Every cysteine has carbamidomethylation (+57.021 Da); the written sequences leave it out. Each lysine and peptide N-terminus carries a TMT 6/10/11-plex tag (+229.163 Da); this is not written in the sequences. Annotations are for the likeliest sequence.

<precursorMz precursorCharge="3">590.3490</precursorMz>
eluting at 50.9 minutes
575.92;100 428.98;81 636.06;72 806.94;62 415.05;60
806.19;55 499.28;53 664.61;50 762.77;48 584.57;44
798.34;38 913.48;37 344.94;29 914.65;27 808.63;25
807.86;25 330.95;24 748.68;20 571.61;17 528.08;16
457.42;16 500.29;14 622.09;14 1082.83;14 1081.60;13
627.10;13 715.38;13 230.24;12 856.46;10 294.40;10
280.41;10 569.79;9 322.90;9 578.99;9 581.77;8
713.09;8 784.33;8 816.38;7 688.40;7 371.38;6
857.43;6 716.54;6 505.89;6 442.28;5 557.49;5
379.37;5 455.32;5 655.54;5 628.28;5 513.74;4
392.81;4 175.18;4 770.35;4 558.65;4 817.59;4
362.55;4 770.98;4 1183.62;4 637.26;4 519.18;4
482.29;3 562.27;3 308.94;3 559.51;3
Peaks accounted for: y1 175.18 | b1(2+) 294.40 | b2(2+) or y3 344.94 | b4(2+) 428.98 | y4 442.28 | y9(2+) 457.42 | y5-17 482.29 | y5 499.28 | y5 iso1 500.29 | b6(2+) 528.08 | b7(2+) 571.61 | precursor-18(3+) 584.57 | b8-18(2+) 627.10 | b8(2+) 636.06 | b9-18(2+) 655.54 | b9(2+) 664.61 | b2 688.40 | b10(2+) 713.09 | y7 715.38 | y7 iso1 716.54 | b11(2+) 762.77 | b12(2+) 798.34 | y8 816.38 | b4 856.46 | b4 iso1 857.43 | y9 913.48 | y9 iso1 914.65 | y11 1081.60
Best candidate: KTPAPTSQ[+0.9840]GPVAR [0.98]
Calculated mass: 1768.0249 Da; Precursor error: +0.2 ppm; Share of listed intensity explained: 54%; Source protein: Uncharacterized protein (PAPYR_10869, A0ABQ8U4Z2); Position in protein: 27-39; Organism: Paratrimastix pyriformis; Measured neutral mass: 1768.025 Da; Order not fixed by the main ion series: P3-A4

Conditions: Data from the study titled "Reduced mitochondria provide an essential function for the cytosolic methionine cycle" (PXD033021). Material from Paratrimastix pyriformis was analysed. Conditions of this sample: material: cells; tmt channels: differential centrifugation subcellular fractions (LOPIT). Protease used: trypsin. These are CID spectra acquired on Orbitrap Fusion. Fragment tolerance: 0.5 m/z.